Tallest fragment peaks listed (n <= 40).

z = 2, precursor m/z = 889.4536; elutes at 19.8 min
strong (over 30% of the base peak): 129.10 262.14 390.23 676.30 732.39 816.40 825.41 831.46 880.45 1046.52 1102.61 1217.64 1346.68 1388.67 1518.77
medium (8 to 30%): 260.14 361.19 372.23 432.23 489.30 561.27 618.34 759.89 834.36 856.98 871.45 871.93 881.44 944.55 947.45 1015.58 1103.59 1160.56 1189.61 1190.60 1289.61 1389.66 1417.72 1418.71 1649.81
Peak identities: y1-H2O at 129.10, b2 at 260.14, y2 at 262.14, b3 at 361.19, y3-H2O at 372.23, y3 at 390.23, b4 at 432.23, y4 at 489.30, b5 at 561.27, y5 at 618.34, b6 at 676.30, y6 at 732.39, y14++ at 759.89, b15++ at 816.40, y15++ at 825.41, y7 at 831.46, b8 at 834.36, parent-H2O++ at 880.45, y8 at 944.55, b9 at 947.45, y9 at 1015.58, b10 at 1046.52, y10 at 1102.61, b11 at 1160.56, y11 at 1217.64, b12 at 1289.61, y12 at 1346.68, b13 at 1388.67, y13 at 1417.72, y14 at 1518.77, y15 at 1649.81
Proposed peptide: KMTAEDSALVNEVKDK - confident
PTMs: none | Molecular formula: C74H128N20O28S | Monoisotopic mass: 1776.8928 Da | Precursor mass error: -0.1 ppm | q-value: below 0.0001 | Protein's organism: Akkermansia muciniphila | Precursor neutral mass: 1776.893 Da | Residues the ladder does not order: none

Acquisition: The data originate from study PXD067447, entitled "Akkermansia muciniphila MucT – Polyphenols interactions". The sample analysed here came from Akkermansia muciniphila ATCC BAA-835. Digestion: trypsin. Mass spectrometer: Orbitrap Exploris 480. Fragmentation method: HCD.